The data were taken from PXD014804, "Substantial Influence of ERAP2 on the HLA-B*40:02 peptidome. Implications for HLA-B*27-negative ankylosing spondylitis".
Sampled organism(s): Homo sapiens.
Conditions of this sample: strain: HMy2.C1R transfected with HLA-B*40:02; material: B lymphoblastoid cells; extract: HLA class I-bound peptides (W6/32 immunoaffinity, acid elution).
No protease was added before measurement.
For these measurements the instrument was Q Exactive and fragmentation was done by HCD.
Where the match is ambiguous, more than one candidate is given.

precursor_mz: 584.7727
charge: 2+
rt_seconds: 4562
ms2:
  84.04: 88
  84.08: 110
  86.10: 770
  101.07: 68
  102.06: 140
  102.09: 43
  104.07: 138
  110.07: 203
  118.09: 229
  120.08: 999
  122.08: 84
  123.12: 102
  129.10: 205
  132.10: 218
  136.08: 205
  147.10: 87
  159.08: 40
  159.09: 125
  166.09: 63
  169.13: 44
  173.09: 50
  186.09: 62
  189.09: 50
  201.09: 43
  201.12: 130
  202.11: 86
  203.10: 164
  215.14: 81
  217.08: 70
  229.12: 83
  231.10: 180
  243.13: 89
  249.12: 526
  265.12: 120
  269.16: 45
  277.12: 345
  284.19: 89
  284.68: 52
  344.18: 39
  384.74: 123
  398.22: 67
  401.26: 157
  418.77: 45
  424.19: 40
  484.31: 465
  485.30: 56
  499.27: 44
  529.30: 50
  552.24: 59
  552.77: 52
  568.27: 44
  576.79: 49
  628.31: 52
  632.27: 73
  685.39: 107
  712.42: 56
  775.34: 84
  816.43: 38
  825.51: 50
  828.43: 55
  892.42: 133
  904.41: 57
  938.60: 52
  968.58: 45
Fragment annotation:
84.04: immonium E-H2O
86.10: immonium L/I
102.06: immonium E
110.07: immonium H
118.09: y1
120.08: immonium F
201.12: y2-CH4SO
203.10: TE-CO internal
231.10: TE internal
249.12: a2
265.12: y2
277.12: b2
398.22: FLH internal
424.19: b3
499.27: FLHT internal
552.77: precursor-CH4SO++
568.27: y5-CH4SO
632.27: y5
828.43: y7-CH4SO
892.42: y7
904.41: b7
Possible peptides:
#1 FEFLHTEM[Oxidation]V 99%
Chemical formula: C54H77N11O16S; Theoretical neutral mass: 1167.5270 Da; Error: +3.2 ppm; Intensity explained: 54%; Protein: Trafficking protein particle complex subunit 6A (TRAPPC6A, O75865); Location: 7-15; Organism: Homo sapiens